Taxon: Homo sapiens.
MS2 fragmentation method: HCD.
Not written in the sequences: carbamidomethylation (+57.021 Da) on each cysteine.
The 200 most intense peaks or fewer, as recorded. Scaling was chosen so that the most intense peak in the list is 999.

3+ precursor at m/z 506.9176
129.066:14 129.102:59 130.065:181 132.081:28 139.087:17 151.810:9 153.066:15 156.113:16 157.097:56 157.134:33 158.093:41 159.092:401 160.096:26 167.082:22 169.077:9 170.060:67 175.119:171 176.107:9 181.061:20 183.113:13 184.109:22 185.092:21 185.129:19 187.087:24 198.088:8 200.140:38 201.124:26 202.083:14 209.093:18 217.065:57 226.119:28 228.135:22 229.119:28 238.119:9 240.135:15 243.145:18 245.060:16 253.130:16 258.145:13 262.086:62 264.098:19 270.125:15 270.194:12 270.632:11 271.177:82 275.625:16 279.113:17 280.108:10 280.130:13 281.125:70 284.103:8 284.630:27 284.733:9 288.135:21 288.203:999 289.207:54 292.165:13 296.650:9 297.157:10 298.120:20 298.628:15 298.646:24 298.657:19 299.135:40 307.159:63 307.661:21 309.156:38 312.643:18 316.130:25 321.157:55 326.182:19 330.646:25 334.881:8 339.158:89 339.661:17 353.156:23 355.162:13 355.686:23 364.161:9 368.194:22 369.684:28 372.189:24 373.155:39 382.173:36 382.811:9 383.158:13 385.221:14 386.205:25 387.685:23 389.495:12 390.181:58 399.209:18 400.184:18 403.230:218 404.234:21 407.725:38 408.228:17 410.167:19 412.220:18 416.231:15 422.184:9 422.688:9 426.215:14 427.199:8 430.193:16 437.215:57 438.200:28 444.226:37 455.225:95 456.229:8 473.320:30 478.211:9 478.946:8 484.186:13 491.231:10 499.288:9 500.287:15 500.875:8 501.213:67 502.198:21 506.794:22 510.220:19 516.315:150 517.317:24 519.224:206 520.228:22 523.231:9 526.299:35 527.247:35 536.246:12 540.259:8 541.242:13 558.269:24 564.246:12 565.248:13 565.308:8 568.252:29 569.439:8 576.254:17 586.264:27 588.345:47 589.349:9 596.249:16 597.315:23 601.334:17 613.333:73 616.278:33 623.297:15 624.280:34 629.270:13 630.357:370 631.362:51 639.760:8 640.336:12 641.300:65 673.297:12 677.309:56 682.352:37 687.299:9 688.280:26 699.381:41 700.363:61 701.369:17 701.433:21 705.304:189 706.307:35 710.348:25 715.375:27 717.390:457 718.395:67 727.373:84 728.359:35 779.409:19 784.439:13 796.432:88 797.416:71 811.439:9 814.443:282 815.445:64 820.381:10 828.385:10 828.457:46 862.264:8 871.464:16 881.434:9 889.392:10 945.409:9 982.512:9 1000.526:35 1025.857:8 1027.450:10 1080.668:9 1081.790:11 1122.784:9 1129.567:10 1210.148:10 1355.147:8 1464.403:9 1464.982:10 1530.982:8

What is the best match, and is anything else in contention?
M[Oxidation]NKEWPSNLDLR
Conf.: 99%

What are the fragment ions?
internal-PS-CO: 157.097
y1-NH3: 158.093
immonium W: 159.092
immonium W M+1: 160.096
internal-PS-H2O: 167.082
y1: 175.119
internal-PS: 185.092
b2-CH4SO: 198.088
internal-NL-CO: 200.140
internal-LD-CO: 201.124
internal-SN: 202.083
internal-NL: 228.135
internal-LD: 229.119
internal-KE-H2O: 240.135
internal-NK: 243.145
b2-NH3: 245.060
internal-KE: 258.145
b2: 262.086
y2-H2O: 270.194
y2-NH3: 271.177
internal-PSN-H2O: 281.125
internal-EW-CO: 288.135
y2: 288.203
y2 M+1: 289.207
internal-EW-H2O: 298.120
internal-PSN: 299.135
internal-EW: 316.130
b3-CH4SO: 326.182
b5 2+: 353.156
internal-NKE: 372.189
b3-NH3: 373.155
y3-H2O: 385.221
y3-NH3: 386.205
b3: 390.181
y7-NH3 2+: 399.209
y3: 403.230
y3 M+1: 404.234
y7 2+: 407.725
y7 2+ M+1: 408.228
internal-PSNL: 412.220
internal-KEW-H2O: 426.215
internal-SNLD: 430.193
internal-KEW: 444.226
b4-CH4SO: 455.225
b4-CH4SO M+1: 456.229
a4: 491.231
y4-NH3: 499.288
b4-H2O: 501.213
b4-NH3: 502.198
y4: 516.315
y4 M+1: 517.317
b4: 519.224
b4 M+1: 520.228
internal-PSNLD: 527.247
internal-NKEW: 558.269
y5-NH3: 613.333
b10 2+: 616.278
y5: 630.357
y5 M+1: 631.362
a5: 677.309
b5-H2O: 687.299
b5-NH3: 688.280
y6-H2O: 699.381
y6-NH3: 700.363
y6-NH3 M+1: 701.369
b5: 705.304
b5 M+1: 706.307
y6: 717.390
y6 M+1: 718.395
y7-H2O: 796.432
y7-NH3: 797.416
y7: 814.443
y7 M+1: 815.445
b7: 889.392
y8-H2O: 982.512
y8: 1000.526
y9: 1129.567